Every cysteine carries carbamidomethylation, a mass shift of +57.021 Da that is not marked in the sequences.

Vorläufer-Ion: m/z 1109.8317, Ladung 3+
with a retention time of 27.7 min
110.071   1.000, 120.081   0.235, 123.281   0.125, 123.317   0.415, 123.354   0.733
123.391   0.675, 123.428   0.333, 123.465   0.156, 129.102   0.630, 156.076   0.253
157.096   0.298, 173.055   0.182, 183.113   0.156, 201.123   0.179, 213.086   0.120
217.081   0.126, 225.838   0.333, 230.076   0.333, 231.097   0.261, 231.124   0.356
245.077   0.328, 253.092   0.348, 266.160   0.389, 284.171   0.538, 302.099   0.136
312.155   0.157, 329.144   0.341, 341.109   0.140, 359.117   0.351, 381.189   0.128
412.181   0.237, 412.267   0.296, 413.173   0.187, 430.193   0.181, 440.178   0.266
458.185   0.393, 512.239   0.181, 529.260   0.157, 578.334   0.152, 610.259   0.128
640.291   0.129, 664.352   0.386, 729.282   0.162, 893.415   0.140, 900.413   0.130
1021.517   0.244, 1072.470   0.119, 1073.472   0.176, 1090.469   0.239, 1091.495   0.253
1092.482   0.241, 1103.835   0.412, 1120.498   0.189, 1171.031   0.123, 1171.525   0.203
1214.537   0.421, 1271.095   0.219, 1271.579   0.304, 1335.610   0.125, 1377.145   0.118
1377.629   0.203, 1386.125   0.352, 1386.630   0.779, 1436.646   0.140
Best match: VGGN(+0.98)EVTELSTGSSGHDSSLFEDKNDHDKHK
Certainty: 85%
Runners-up: another sequence or form (15%)
Chemical formula: C137H211N41O56 | Precursor error: -5.7 ppm | Share of listed intensity explained: 63% | Neutral mass: 3326.473 Da | Stretches of unproven order: V1-G2, G3-N4, G12-D23, N25-D26, H27-D28, H30-K31
Peaks accounted for: imm. H (110.071) | y25^2 13C (1386.630) | a2 (129.102) | y2 (284.171) | y22^2 (1214.537) | parent-18^3 (1103.835) | b5 (458.185) | y2-18 (266.160) | y5 (664.352) | y25^2 (1386.125) | int GGN(+0.98)E (359.117) | int HD (253.092) | b4 (329.144) | int ND (230.076) | int N(+0.98)E (245.077) | b2 (157.096) | y3 (412.267) | b5-18 (440.178) | int TE (231.097) | y8 (1021.517) | imm. F (120.081) | y23^2 (1271.095) | y21^2 13C (1171.525) | y25-17^2 (1377.629) | y20^2 (1120.498) | int GN(+0.98) (173.055) | a5 (430.193) | int VT (201.123) | int VT-18 (183.113) | y7 (893.415) | int GN(+0.98)E (302.099) | b7-18 (640.291) | y6-18^2 (381.189) | int N(+0.98)E-28 (217.081) | y24^2 (1335.610) | y21^2 (1171.031) | int TE-18 (213.086)

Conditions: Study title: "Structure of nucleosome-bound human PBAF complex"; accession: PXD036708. The origin of the sample is Homo sapiens. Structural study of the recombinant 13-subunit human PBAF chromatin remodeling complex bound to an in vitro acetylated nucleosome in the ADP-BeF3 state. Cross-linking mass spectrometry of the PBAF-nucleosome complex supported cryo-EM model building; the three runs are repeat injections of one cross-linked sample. The sample: strain: Expi293F; material: purified recombinant PBAF complex bound to acetylated nucleosome; treatment: DSS cross-linking with ADP-BeF3. Proteolysis was carried out with trypsin. These are HCD spectra acquired on Q Exactive.